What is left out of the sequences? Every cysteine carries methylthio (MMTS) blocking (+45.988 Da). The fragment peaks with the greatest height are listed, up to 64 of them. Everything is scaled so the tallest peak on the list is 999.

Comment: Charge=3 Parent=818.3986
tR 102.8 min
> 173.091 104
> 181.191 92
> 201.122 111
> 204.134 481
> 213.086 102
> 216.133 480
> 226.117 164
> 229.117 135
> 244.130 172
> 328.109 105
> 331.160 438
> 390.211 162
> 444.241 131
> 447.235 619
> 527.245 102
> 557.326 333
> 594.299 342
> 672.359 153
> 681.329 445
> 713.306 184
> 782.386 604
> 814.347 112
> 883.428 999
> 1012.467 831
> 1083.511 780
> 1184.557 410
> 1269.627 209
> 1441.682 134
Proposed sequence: SKDLIDKPDDAATAETTSFGWGK [almost certain, 99%]
Chemical formula: C107H165N27O39; Calculated monoisotopic mass: 2452.1758 Da; Precursor error: -0.7 ppm; Intensity explained: 91%; Protein's organism: Saccharomyces cerevisiae; Neutral mass: 2452.174 Da; Order not shown by the fragments: S1-K2, K7-D9, D10-A12, G22-K23
Annotation: 173.091 -> int AT; 201.122 -> int DL-CO; 204.134 -> y2; 213.086 -> int PD; 216.133 -> b2; 229.117 -> int DL; 244.130 -> int KD; 331.160 -> b3; 390.211 -> y3; 444.241 -> b4; 447.235 -> y4; 557.326 -> b5; 594.299 -> y5; 672.359 -> b6; 681.329 -> y6; 782.386 -> y7; 883.428 -> y8; 1012.467 -> y9; 1083.511 -> y10; 1184.557 -> y11; 1269.627 -> b12; 1441.682 -> y14

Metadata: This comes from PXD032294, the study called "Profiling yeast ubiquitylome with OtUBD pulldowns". Origin (species): Saccharomyces cerevisiae. Experimental condition: material: whole cell lysate, affinity pulldown eluate; medium: YPD; time: mid-exponential phase. Digestion: trypsin. The data come from Q Exactive.